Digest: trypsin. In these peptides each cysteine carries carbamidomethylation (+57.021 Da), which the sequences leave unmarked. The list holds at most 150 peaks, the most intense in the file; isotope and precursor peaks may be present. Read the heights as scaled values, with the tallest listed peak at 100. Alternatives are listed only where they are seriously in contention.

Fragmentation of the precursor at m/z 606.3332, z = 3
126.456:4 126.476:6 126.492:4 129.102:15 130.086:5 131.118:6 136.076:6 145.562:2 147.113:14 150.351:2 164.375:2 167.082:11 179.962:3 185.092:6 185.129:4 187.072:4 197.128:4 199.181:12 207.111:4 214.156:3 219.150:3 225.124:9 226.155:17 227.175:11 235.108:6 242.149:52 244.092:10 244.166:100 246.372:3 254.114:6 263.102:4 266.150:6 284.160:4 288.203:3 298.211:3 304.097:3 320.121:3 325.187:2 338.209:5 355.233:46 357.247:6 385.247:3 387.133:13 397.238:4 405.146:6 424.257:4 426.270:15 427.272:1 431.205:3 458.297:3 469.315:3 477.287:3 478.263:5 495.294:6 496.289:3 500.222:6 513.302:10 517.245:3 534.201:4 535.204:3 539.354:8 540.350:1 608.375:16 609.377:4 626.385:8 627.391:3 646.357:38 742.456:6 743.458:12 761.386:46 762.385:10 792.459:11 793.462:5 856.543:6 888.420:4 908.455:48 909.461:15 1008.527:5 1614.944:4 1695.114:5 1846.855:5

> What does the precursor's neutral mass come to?
Evaluating 3 × (m/z − 1.00728) gives 1815.978 Da.

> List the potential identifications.
IQLIASPSVFDGMTIPK 0.98

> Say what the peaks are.
- y(2), 244.166
- b(2), 242.149
- y(8), 908.455
- y(7), 761.386
- b(3), 355.233
- y(6), 646.357
- y(2)-H2O, 226.155
- b(6)-H2O, 608.375
- y(8) isotope, 909.461
- y(1)-H2O, 129.102
- internal QLIA, 426.270
- y(1), 147.113
- internal LI-CO, 199.181
- internal SP-H2O, 167.082
- internal LI, 227.175
- b(8)-H2O, 792.459
- y(7) isotope, 762.385
- b(2)-NH3, 225.124
- b(5), 539.354
- b(6), 626.385
- internal SP, 185.092
- internal FD-CO, 235.108
- y(3), 357.247
- internal DGMT, 405.146
- internal PSV-H2O, 266.150
- y(1)-NH3, 130.086
- b(8)-H2O isotope, 793.462
- b(3)-NH3, 338.209
- internal FD, 263.102
- internal PSV, 284.160
- internal IA, 185.129
- b(6)-H2O isotope, 609.377
- internal LIA, 298.211
- b(6) isotope, 627.391
- y(4), 458.297
- a(2), 214.156
- internal LIAS, 385.247
- internal DGM, 304.097
- internal FDG, 320.121
- internal QLIA isotope, 427.272

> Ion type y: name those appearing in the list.
y1, y2, y3, y4, y6, y7 and y8.

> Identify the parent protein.
non-reducing end alpha-L-arabinofuranosidase (SMACR_03542, A0A8S9A4T6), residues 412 to 428.